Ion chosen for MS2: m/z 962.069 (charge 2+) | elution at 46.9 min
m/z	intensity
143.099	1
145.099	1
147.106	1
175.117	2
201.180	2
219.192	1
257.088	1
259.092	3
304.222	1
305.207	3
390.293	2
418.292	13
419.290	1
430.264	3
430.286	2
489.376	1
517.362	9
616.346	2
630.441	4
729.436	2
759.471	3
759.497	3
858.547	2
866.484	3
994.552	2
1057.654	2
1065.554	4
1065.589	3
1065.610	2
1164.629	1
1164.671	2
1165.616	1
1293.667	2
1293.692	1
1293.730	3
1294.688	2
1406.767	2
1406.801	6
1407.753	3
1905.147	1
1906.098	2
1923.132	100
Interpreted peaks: 175.117 = y1 +R, 616.346 = y6, 729.436 = y7 +L, 866.484 = y8 +H, 994.552 = y9 +Q, 1065.589 = y10 +A, 1164.629 = y11 +V, 1293.692 = y12 +E, 1406.767 = y13 +L, 418.292 = b1 +(+304.21)-L, 517.362 = b2 +V, 630.441 = b3 +L, 759.497 = b4 +E, 858.547 = b5 +V, 1057.654 = b7 +AQ, 489.376 = a2, 1923.132 = parent
Shortlist:
1) (+304.21)-LVLEVAQHLGEGVVR (confidence 99%)
Mods: an iTRAQ 8-plex tag on the N-terminus; Monoisotopic mass: 1922.1256 Da; Matched intensity: 74%

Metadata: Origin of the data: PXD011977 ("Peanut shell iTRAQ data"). Derived from Arachis hypogaea. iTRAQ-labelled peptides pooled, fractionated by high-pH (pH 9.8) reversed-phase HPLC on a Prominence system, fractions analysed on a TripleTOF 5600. Sample conditions: run type: fraction series; material: shell; extract: high-pH reversed-phase peptide fraction; itraq channels: mixed treatment conditions. Digestion of the proteins employed trypsin. The mass spectrometer was TripleTOF 5600.